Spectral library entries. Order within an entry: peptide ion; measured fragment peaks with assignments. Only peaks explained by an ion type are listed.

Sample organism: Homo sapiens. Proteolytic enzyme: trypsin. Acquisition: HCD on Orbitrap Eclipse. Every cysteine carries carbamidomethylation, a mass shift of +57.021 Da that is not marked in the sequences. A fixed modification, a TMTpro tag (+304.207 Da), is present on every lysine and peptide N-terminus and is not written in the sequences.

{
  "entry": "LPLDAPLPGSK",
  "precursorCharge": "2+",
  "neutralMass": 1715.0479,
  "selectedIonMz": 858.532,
  "masses": [169.097,183.149,211.144,284.124,305.214,326.171,390.303,397.208,418.298,451.319,494.260,515.350,536.303,538.352,595.373,600.440,628.435,692.425,743.461,805.508,814.498,902.562,903.565,973.599],
  "heights": [3,16,8,5,71,29,71,18,100,24,8,3,5,11,7,4,5,87,22,4,9,11,12,4],
  "annotation": ["AP internal","PL-CO internal","PL internal","DAP internal","tag ion","PLD internal","a1+","PLDA internal","b1+","y1+","PLDAP internal","b2+","y8-NH3++","y2+","y3+","a3+","b3+","y4+","b4+","y5+","b5+","y6+","y6+ isotope","y7+"]
}
Reliability: firm, 99%

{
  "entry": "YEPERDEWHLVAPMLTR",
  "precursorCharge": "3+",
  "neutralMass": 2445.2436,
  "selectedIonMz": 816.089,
  "masses": [110.071,136.075,158.092,159.091,175.119,201.105,223.155,229.100,251.150,276.166,305.214,342.184,440.283,468.278,597.320,600.318,612.296,617.344,688.380,773.865,787.448,812.425,830.407,879.943,900.532,925.472,925.973,1037.591,1223.673,1352.714],
  "heights": [70,24,26,29,84,20,20,45,23,25,72,25,22,25,41,39,35,64,85,94,77,39,43,22,82,67,100,50,42,31],
  "annotation": ["immonium H","immonium Y","y1-NH3+","immonium W","y1+","PM-CO internal","HL-CO internal","PM internal","HL internal","y2+","tag ion","PML internal","a1+","b1+","b2+","y5-NH3+","b7++","y5+","y6+","b9++","y7+","y13++","b10++","b11++","y8+","y15++","y15++ isotope","y9+","y10+","y11+"]
}
Reliability: firm, 99%

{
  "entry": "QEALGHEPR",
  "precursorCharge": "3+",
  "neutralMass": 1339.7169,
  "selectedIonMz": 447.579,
  "masses": [110.071,158.092,167.092,175.118,195.087,239.113,249.097,254.160,255.144,267.108,269.639,272.170,298.150,305.213,306.119,308.170,324.129,354.691,383.202,401.212,405.276,433.271,437.212,534.318,538.270,562.313,578.266,595.292,605.355,633.349,708.375,746.433,779.411,803.454,908.453],
  "heights": [26,4,7,26,19,4,4,3,11,10,23,100,17,34,3,6,19,3,4,17,9,62,5,10,16,81,3,59,11,46,26,6,9,14,8],
  "annotation": ["immonium H","y1-NH3+","GH-CO internal","y1+","GH internal","HE-CO internal","HE-H2O internal","y2-H2O+","y2-NH3+","HE internal","y4++","y2+","y5++","tag ion","GHE-H2O internal","LGH internal","GHE internal","y6++","y3-H2O+","y3+","a1+","b1+","LGHE internal","a2+","y4+","b2+","y5-NH3+","y5+","a3+","b3+","y6+","b4+","y7+","b5+","y8+"]
}
Reliability: firm, 99%